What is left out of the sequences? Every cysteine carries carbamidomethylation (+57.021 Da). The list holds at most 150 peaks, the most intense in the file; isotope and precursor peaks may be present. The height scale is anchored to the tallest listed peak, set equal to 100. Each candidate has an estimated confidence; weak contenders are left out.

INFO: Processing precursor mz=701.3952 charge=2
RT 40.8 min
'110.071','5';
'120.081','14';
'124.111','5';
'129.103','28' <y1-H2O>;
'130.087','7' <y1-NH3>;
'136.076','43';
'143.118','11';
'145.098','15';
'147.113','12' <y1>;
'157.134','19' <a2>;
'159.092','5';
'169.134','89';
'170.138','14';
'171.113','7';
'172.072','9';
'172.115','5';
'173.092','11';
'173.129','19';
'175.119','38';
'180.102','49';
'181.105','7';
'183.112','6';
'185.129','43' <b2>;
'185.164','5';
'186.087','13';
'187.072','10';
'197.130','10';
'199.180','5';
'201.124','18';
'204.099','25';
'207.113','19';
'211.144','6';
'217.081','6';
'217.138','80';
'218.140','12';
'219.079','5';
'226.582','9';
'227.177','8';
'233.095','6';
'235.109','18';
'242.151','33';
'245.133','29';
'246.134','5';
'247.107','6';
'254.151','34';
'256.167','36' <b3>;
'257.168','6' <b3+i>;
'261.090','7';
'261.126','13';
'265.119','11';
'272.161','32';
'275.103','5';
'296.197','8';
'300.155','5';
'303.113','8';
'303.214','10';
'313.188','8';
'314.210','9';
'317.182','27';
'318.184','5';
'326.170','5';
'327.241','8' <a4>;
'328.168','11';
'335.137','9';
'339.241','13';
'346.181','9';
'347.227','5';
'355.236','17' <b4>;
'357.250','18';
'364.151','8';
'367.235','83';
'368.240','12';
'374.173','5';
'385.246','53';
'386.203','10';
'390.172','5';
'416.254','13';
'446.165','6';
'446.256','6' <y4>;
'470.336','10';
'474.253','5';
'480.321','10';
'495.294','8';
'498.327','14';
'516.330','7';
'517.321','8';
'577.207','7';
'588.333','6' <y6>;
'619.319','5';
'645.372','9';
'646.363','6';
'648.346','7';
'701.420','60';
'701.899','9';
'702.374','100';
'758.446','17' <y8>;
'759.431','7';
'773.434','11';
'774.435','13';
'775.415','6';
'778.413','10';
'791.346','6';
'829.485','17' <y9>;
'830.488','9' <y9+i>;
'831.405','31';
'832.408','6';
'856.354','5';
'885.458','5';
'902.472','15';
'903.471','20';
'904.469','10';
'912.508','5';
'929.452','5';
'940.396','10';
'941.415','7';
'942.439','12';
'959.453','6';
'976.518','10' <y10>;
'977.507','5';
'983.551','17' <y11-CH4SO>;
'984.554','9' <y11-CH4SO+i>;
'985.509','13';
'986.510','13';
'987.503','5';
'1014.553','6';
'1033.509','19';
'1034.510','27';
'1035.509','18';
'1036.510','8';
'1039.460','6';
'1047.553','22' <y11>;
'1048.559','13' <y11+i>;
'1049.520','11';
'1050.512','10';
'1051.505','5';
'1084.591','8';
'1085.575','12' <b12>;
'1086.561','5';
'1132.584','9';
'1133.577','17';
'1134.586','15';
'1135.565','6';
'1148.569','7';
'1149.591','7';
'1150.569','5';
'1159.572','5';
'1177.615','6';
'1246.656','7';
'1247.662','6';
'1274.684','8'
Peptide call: LAAVAM[Oxidation]AGLAAEGLK (0.90)
Calculated monoisotopic mass: 1400.7697 Da
Error: +4.4 ppm
Share of listed intensity explained: 15%
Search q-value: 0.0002
Measured neutral mass: 1400.776 Da
Likely also present: LM[Oxidation]EYGNMLVMEQENVKR/3 at m/z 700.67, with 175.12 y1, 261.13 b2, 303.21 y2, 390.17 b3, 516.33 y4, 645.37 y5, 773.43 y6, 902.47 y7, 1033.51 y8, 1132.58 y9

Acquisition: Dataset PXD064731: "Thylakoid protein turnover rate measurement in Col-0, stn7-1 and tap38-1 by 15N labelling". Species: Arabidopsis thaliana. The digest was prepared with trypsin. Peptides were fragmented with HCD and the spectra were recorded on Orbitrap Exploris 240.